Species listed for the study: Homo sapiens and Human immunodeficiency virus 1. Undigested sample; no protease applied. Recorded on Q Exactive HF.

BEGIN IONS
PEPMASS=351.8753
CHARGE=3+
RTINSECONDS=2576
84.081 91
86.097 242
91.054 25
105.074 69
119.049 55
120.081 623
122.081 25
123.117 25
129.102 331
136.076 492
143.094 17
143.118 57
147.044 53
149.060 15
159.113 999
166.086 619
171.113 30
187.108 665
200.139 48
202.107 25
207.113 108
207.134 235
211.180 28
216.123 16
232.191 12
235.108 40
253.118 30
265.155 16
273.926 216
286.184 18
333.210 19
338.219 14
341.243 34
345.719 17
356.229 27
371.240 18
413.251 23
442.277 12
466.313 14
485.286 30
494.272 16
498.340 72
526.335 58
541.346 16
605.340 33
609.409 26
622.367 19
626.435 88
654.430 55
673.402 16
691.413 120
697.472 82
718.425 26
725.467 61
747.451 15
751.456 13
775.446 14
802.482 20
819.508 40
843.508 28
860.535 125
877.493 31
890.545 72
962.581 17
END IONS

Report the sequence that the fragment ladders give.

The precursor ion (m/z 351.8753, charge 3+) has a neutral mass of 1052.604 Da.

Reading the y ions from the C-terminus, with water plus a proton (19.018) as the start:
y1 166.086: +147.068 = F
y? 691.413: +525.327 = a gap, not read here
y? 819.508: +128.095 = K
y? 890.545: +71.037 = A
From the final y ion to the whole peptide (MH+): 163.07 = Y

b series, reading in from the N-terminus, initial value a proton (1.007):
b2 235.108: +234.101 = a mass that would fit A + Y, or F + S, or H + P
b? 605.340: +370.232 = a gap, not read here
b? 718.425: +113.085 = L/I
b? 775.446: +57.021 = G
Step from the final b ion to the whole peptide (MH+ - H2O): 260.15 = a mass that would fit F + L/I

Between the cleavages of b 605.340 and y 691.413, by the precursor mass: 242.13 = a mass that would fit E + L/I, or K + N
Between the cleavages of b 775.446 and y 166.086, by the precursor mass: 113.09 = L/I

Reading, N- to C-terminus: YAK[gap 242.13]LGLF (unresolved stretches are given as masses). I and L are not distinguished.

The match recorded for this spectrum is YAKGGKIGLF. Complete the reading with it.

242.13 = GGK (calculated 242.138)
Whole peptide: calculated 1052.602 Da, measured 1052.604.

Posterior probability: 99%
Matched peaks:
immonium K-NH3	84.081
immonium L/I	86.097
immonium F	120.081
immonium Y	136.076
y1	166.086
a2	207.113
b2	235.108
int. GGKI	356.229
int. KGGK	371.240
b6	605.340
y7	691.413
b7	718.425
a8	747.451
b8	775.446
y8-NH3	802.482
y8	819.508
y9	890.545